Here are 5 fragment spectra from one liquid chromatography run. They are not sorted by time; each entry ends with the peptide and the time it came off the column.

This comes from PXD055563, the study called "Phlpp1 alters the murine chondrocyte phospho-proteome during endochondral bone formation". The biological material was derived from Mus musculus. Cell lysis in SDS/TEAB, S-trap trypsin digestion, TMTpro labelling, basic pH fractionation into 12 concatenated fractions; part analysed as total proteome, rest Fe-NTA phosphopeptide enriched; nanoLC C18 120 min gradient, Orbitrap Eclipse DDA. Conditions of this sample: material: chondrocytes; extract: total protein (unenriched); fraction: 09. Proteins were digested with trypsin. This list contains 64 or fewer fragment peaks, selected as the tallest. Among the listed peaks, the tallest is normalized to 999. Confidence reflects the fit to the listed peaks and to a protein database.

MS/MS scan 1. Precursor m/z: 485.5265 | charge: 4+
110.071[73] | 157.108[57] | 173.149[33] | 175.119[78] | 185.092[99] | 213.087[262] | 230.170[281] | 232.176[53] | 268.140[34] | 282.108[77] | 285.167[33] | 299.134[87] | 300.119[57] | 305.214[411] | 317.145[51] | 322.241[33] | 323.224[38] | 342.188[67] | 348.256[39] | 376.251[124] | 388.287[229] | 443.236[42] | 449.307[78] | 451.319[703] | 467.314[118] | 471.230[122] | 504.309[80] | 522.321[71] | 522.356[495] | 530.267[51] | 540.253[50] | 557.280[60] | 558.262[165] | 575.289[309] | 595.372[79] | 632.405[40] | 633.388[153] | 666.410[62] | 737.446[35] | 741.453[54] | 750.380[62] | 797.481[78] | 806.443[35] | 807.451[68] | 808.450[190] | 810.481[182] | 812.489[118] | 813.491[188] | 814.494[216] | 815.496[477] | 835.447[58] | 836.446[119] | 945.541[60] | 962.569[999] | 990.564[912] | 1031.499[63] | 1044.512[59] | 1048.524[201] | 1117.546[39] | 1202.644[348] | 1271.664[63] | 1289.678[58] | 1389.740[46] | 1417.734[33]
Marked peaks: 451.319 -> y1; 522.356 -> y2; 737.446 -> y4; 285.167 -> b2; 342.188 -> b3; 471.230 -> b4; 558.262 -> b5; 990.564 -> b6; 1202.644 -> b8; 1289.678 -> b9; 1417.734 -> b10; 632.405 -> y3-H2O; 633.388 -> y3-NH3; 835.447 -> y5-NH3; 268.140 -> b2-NH3; 540.253 -> b5-H2O; 1271.664 -> b9-H2O; 443.236 -> a4; 530.267 -> a5; 962.569 -> a6; 1389.740 -> a10; 282.108 -> internal PDS-H2O; 300.119 -> internal PDS; 305.214 -> whole tag
Ranked matches:
1) RQGESK[+304.2071]PDSQAK[+304.2071] | very high
RT: 23.3 min

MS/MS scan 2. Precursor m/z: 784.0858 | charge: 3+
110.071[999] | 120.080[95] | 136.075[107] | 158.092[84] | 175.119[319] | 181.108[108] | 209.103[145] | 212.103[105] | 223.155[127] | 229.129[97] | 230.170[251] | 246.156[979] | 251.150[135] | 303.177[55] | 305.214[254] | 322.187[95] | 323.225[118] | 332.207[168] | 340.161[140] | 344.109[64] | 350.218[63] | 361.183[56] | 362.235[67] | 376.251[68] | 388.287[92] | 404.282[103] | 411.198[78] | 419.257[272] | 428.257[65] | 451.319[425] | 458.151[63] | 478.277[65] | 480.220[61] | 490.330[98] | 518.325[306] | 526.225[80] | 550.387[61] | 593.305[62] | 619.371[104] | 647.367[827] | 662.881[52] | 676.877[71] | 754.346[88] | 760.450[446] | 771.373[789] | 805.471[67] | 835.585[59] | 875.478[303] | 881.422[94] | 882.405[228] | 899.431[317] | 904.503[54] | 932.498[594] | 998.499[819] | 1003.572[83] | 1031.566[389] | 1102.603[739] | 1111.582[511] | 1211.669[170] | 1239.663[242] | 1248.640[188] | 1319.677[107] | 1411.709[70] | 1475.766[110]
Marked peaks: 175.119 -> y1; 246.156 -> y2; 361.183 -> y3; 771.373 -> y7; 899.431 -> y8; 998.499 -> y9; 1111.582 -> y10; 1248.640 -> y11; 1319.677 -> y12; 1475.766 -> y14; 419.257 -> b1; 518.325 -> b2; 647.367 -> b3; 760.450 -> b4; 875.478 -> b5; 932.498 -> b6; 1031.566 -> b7; 1102.603 -> b8; 1239.663 -> b9; 676.877 -> b10++; 158.092 -> y1-NH3; 229.129 -> y2-NH3; 754.346 -> y7-NH3; 881.422 -> y8-H2O; 882.405 -> y8-NH3; 490.330 -> a2; 619.371 -> a3; 904.503 -> a6; 1003.572 -> a7; 1211.669 -> a9; 181.108 -> internal AH-CO; 209.103 -> internal AH; 212.103 -> internal PN; 223.155 -> internal HL-CO; 251.150 -> internal HL; 322.187 -> internal AHL; 340.161 -> internal QPN; 350.218 -> internal HLV; 411.198 -> internal PNQA; 478.277 -> internal HLVQ; 526.225 -> internal PNQAD; 110.071 -> immonium H; 305.214 -> whole tag
Ranked matches:
1) [+304.2071]-NVELN[+0.9840]GVAHLVQPNQADAR | very high
RT: 76.0 min

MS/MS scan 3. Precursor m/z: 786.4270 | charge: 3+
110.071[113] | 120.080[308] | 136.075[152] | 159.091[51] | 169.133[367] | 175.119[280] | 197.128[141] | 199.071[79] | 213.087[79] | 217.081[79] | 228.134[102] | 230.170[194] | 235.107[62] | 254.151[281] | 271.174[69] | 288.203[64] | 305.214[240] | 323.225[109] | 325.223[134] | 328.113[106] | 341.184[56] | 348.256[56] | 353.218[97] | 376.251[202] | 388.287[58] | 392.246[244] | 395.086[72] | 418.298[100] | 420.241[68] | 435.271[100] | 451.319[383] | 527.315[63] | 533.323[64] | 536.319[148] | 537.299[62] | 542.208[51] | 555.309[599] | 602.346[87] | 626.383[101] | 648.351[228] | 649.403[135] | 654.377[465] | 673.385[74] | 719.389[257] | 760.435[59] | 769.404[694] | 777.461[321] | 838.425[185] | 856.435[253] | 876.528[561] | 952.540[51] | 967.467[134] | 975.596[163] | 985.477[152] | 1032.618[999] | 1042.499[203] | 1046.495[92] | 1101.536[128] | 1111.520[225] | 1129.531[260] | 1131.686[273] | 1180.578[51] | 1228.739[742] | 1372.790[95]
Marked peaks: 175.119 -> y1; 288.203 -> y2; 435.271 -> y3; 536.319 -> y4; 649.403 -> y5; 777.461 -> y6; 876.528 -> y7; 975.596 -> y8; 1032.618 -> y9; 1131.686 -> y10; 1228.739 -> y11; 1372.790 -> y13; 392.246 -> b1; 555.309 -> b2; 654.377 -> b3; 769.404 -> b4; 856.435 -> b5; 985.477 -> b6; 1042.499 -> b7; 1129.531 -> b8; 271.174 -> y2-NH3; 760.435 -> y6-NH3; 537.299 -> b2-H2O; 838.425 -> b5-H2O; 967.467 -> b6-H2O; 1111.520 -> b8-H2O; 527.315 -> a2; 626.383 -> a3; 1101.536 -> a8; 169.133 -> internal PV-CO; 197.128 -> internal PV; 199.071 -> internal SE-H2O; 217.081 -> internal SE; 228.134 -> internal VQ; 254.151 -> internal PVG; 341.184 -> internal GSPV; 353.218 -> internal PVGV; 120.080 -> immonium F; 136.075 -> immonium Y; 305.214 -> whole tag
Ranked matches:
1) [+304.2071]-SYVDSEGSPVGVVQLTFLR | very high
RT: 113.8 min

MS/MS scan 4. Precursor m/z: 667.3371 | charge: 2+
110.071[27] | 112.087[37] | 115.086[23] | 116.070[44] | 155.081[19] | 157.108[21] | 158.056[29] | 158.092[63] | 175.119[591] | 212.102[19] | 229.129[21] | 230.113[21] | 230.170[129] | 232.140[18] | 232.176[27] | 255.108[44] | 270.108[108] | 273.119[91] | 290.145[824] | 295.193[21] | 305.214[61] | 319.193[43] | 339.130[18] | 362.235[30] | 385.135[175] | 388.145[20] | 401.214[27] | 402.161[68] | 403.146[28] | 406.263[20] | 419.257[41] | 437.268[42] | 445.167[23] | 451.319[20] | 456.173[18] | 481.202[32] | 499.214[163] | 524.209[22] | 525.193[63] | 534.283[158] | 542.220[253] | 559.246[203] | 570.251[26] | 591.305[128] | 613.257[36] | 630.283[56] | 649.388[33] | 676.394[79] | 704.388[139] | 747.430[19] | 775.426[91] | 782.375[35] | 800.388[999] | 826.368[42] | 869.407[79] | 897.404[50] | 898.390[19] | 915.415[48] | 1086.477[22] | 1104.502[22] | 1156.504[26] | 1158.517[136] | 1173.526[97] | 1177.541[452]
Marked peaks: 175.119 -> y1; 290.145 -> y2; 559.246 -> y5; 630.283 -> y6; 800.388 -> y8; 915.415 -> y9; 362.235 -> b1; 419.257 -> b2; 534.283 -> b3; 591.305 -> b4; 704.388 -> b5; 775.426 -> b6; 157.108 -> y1-H2O; 158.092 -> y1-NH3; 273.119 -> y2-NH3; 388.145 -> y3-NH3; 445.167 -> y4-NH3; 542.220 -> y5-NH3; 613.257 -> y6-NH3; 782.375 -> y8-H2O; 897.404 -> y9-H2O; 898.390 -> y9-NH3; 676.394 -> a5; 747.430 -> a6; 155.081 -> internal PG; 270.108 -> internal PGD; 385.135 -> internal PGDD; 112.087 -> immonium R-NH3; 305.214 -> whole tag
Ranked matches:
1) [+304.2071]-GGN[+0.9840]GLAPGDDR | very high
RT: 37.6 min

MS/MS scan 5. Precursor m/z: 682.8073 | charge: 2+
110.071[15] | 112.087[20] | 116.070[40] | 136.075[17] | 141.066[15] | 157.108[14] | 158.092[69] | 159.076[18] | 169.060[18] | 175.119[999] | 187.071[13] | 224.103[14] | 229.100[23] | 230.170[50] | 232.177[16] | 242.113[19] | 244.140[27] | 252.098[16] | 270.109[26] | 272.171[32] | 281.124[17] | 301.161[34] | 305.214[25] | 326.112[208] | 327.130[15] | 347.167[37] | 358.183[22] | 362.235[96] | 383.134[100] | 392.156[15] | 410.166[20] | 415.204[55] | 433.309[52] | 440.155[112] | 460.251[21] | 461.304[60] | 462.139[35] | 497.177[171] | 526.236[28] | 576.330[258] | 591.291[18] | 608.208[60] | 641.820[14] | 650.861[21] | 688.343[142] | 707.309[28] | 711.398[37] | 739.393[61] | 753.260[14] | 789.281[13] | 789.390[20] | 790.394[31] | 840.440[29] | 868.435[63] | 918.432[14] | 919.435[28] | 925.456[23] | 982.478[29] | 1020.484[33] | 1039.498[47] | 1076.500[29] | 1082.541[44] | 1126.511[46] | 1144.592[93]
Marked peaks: 175.119 -> y1; 326.112 -> y2; 383.134 -> y3; 440.155 -> y4; 497.177 -> y5; 789.281 -> y7; 362.235 -> b1; 461.304 -> b2; 576.330 -> b3; 739.393 -> b4; 868.435 -> b5; 925.456 -> b6; 982.478 -> b7; 1039.498 -> b8; 157.108 -> y1-H2O; 158.092 -> y1-NH3; 608.208 -> y6-H2O; 433.309 -> a2; 711.398 -> a4; 840.440 -> a5; 159.076 -> internal EG-CO; 169.060 -> internal EG-H2O; 187.071 -> internal EG; 112.087 -> immonium R-NH3; 136.075 -> immonium Y; 305.214 -> whole tag
Ranked matches:
1) [+304.2071]-GVDYEGGGC[+47.9847]R | high
RT: 41.7 min